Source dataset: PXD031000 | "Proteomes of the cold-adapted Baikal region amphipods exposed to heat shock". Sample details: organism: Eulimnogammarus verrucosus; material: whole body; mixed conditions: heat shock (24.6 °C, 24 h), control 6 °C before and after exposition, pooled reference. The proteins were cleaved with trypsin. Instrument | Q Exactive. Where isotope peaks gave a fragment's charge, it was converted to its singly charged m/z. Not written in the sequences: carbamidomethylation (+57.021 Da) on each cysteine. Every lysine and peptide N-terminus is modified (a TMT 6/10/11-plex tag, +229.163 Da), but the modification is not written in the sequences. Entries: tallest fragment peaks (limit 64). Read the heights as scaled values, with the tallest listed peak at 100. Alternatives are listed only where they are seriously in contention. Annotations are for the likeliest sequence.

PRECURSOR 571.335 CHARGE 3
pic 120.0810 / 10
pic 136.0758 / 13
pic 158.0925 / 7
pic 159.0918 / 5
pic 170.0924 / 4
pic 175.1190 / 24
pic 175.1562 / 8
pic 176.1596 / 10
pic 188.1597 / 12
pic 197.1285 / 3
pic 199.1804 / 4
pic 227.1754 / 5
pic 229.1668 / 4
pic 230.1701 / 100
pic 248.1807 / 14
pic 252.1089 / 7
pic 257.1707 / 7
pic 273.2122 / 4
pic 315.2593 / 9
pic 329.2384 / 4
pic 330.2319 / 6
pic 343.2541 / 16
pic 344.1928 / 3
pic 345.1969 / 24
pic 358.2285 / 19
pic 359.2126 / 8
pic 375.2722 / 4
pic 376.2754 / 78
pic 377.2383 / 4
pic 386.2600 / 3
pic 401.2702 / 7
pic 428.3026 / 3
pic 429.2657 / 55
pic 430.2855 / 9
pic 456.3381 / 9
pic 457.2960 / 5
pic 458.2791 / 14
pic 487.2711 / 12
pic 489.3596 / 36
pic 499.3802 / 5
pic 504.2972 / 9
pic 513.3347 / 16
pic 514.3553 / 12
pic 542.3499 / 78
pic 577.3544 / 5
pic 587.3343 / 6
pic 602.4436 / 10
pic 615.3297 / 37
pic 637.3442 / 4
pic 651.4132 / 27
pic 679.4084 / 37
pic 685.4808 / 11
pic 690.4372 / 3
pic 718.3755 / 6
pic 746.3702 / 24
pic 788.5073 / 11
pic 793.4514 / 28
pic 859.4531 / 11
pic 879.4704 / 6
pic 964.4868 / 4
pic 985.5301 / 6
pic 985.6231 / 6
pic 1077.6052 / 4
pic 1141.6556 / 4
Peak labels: tag ion at 230.17, y2^2 at 257.17, b1 at 359.21, y1 at 376.28, b2 at 487.27, y2 at 513.33, a3 at 587.33, b3 at 615.33, a4 at 718.38, b4 at 746.37, b5 at 859.45
Potential peptides:
1. EQQMLLNLHK (0.99)
Modified residues: only the fixed ones
Calculated monoisotopic mass: 1710.9857 Da
Precursor neutral mass: 1710.983 Da
Order taken from the database: L6-L8